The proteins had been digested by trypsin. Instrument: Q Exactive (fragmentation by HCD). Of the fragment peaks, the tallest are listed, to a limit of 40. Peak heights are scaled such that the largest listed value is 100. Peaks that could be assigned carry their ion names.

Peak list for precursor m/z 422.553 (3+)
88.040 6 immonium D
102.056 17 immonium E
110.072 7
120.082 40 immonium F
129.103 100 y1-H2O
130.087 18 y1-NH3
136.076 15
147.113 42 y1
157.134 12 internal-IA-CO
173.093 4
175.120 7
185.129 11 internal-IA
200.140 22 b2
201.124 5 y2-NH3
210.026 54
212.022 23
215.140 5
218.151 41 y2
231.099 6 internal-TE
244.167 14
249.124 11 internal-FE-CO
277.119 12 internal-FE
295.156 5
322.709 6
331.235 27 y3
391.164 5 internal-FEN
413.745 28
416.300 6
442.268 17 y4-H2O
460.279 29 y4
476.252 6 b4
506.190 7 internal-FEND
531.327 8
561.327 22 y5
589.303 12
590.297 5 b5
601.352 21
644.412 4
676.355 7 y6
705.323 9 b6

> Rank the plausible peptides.
1. AKFENDTEIAK - 99%